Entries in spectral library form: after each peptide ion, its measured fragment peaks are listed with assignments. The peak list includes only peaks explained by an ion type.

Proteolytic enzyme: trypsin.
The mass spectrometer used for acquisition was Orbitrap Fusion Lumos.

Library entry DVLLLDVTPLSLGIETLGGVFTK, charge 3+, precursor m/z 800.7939
(173.129 14) = internal VT-CO
(183.148 18) = internal PL-CO
(187.107 53) = a2
(199.180 13) = internal LL-CO
(201.122 21) = internal VT
(211.144 17) = internal PL
(213.160 7) = internal VL
(215.102 68) = b2
(215.138 8) = internal TL
(227.174 14) = internal LL
(229.119 12) = internal LD
(248.160 18) = y2
(280.167 15) = internal VTP-H2O
(298.176 12) = internal VTP
(316.149 10) = internal DVT
(328.187 100) = b3
(342.200 11) = internal LLD
(395.228 25) = y3
(441.270 39) = b4
(455.288 9) = internal LLLD
(494.299 10) = y4
(551.318 18) = y5
(552.313 9) = y11-H2O^2
(554.359 6) = b5
(608.341 53) = y6
(669.378 11) = b6
(709.393 7) = y14-NH3^2
(721.421 15) = y7
(768.453 8) = b7
(822.470 38) = y8
(933.495 11) = y9-H2O
(951.514 35) = y9
(1121.620 50) = y11
(1321.726 14) = y13
(1531.873 22) = y15
How sure: 99%